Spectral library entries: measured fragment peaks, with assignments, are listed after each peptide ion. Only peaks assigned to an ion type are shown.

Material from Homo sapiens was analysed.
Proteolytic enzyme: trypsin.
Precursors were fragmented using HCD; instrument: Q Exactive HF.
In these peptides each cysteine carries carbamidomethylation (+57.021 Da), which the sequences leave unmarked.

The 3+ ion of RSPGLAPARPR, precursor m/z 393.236
<pre>
- 175.119 (86) (y1),
- 290.172 (45) (y5-17^2),
- 298.685 (37) (y5^2),
- 387.560 (44) (precursor-17^3),
- 398.214 (51) (b4),
- 467.783 (45) (y9^2),
- 511.299 (100) (b5),
- 579.336 (53) (y5-17),
- 596.362 (34) (y5)
</pre>
Match probability: 0.99

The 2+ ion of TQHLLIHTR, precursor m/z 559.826
<pre>
- 175.119 (26) (y1),
- 223.155 (19) (int(HL-28)),
- 230.113 (17) (b2),
- 239.114 (11) (int(HT)),
- 251.150 (34) (int(HL)),
- 276.167 (12) (y2),
- 349.161 (12) (b3-18),
- 367.172 (52) (b3),
- 413.225 (23) (y3),
- 445.272 (75) (y7^2),
- 480.257 (14) (b4),
- 500.790 (10) (y8-17^2),
- 526.310 (34) (y4),
- 639.393 (100) (y5),
- 752.477 (86) (y6),
- 889.536 (66) (y7)
</pre>
Match probability: 0.99

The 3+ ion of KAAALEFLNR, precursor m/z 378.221
<pre>
- 120.081 (100) (imm F),
- 158.092 (7) (y1-17),
- 175.119 (31) (y1),
- 253.166 (6) (b3-18),
- 271.176 (8) (b3),
- 272.135 (24) (y2-17),
- 289.162 (47) (y2),
- 314.217 (7) (a4),
- 342.213 (37) (b4),
- 385.220 (9) (y3-17),
- 402.246 (61) (y3),
- 427.302 (12) (a5),
- 455.297 (34) (b5),
- 549.314 (61) (y4),
- 584.341 (14) (b6),
- 660.345 (19) (y5-18),
- 678.356 (13) (y5)
</pre>
Match probability: 0.99

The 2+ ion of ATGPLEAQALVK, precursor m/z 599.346
<pre>
- 129.102 (53) (y1-18),
- 130.086 (34) (y1-17),
- 145.097 (25) (a2),
- 147.113 (68) (y1),
- 155.081 (68) (b2-18),
- 173.092 (18) (b2),
- 212.103 (18) (b3-18),
- 246.181 (27) (y2),
- 268.165 (16) (int(GPL)),
- 484.792 (69) (y9^2),
- 513.303 (18) (y10^2),
- 629.398 (77) (y6),
- 758.440 (100) (y7),
- 871.523 (50) (y8),
- 968.578 (19) (y9),
- 1025.600 (34) (y10)
</pre>
Match probability: 0.99